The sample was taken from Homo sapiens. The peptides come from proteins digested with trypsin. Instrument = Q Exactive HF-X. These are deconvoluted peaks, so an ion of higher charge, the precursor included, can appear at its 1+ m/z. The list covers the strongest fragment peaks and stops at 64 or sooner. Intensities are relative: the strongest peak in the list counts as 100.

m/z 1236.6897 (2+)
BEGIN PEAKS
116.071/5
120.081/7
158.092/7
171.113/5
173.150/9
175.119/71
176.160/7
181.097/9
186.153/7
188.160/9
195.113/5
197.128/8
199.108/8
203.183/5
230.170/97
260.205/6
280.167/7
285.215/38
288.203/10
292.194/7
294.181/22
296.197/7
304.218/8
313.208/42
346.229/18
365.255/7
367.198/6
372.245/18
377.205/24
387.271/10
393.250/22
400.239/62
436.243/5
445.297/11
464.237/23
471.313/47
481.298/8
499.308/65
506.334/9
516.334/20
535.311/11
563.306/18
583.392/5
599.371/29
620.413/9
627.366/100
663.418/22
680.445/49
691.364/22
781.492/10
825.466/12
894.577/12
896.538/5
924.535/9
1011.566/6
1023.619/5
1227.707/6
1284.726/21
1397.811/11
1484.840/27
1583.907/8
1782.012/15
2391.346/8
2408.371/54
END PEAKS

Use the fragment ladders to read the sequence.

The precursor ion at m/z 1236.6897 carries charge 2+, so its neutral mass is 2471.365 Da.

y series read C-terminus first; origin at water plus a proton (19.018):
y1 175.119: +156.101 = R
y2 288.203: +113.084 = L/I
y3 387.271: +99.068 = V
y5 583.392: +196.121 = a gap that fits P + V (order open)
y6 680.445: +97.053 = P
y7 781.492: +101.047 = T
y8 894.577: +113.085 = L/I
y9 1023.619: +129.042 = E
y11 1227.707: +204.088 = a gap that fits F + G (order open)
y12 1284.726: +57.019 = G
y13 1397.811: +113.085 = L/I
y14 1484.840: +87.029 = S
y15 1583.907: +99.067 = V
y17 1782.012: +198.105 = a gap that fits P + T (order open)
From the last y ion to the whole peptide (MH+): 690.36 = a gap, not read here

b series from the N-terminal end, starting value H+ (1.007):
b1 377.205: +376.198 = M(+15.99) with the terminal +229.16
b2 464.237: +87.032 = S
b3 563.306: +99.069 = V
b4 691.364: +128.058 = Q

What the steps support is (tmt)-M(ox)SVQ[198.105 Da]VSLG[204.088 Da]ELTP[196.121 Da]VLR; they leave the rest open. L = Leu or Ile.

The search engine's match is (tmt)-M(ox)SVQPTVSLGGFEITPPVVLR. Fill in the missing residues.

- PT: calculated 198.100, observed 198.105
- GF: calculated 204.090, observed 204.088
- PV: calculated 196.121, observed 196.121
Total: 2471.366 Da calculated, 2471.365 Da from the precursor.

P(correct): 99%
Fragment ions: 627.366 (b4-CH4SO), 230.170 (intact tag), 175.119 (y1), 499.308 (b3-CH4SO), 400.239 (b2-CH4SO), 680.445 (y6), 1484.840 (y14), 377.205 (b1), 464.237 (b2), 294.181 (internal-PPV), 393.250 (internal-PPVV), 663.418 (y6-NH3), 691.364 (b4), 1284.726 (y12), 563.306 (b3), 1782.012 (y17), 894.577 (y8), 825.466 (b6-CH4SO), 535.311 (a3), 1397.811 (y13), 288.203 (y2), 781.492 (y7), 387.271 (y3), 924.535 (b7-CH4SO), 506.334 (internal-PPVVL), 1583.907 (y15), 120.081 (Imm-F), 296.197 (internal-PVV), 158.092 (y1-NH3), 1011.566 (b8-CH4SO), 1227.707 (y11), 583.392 (y5), 436.243 (a2), 1023.619 (y9)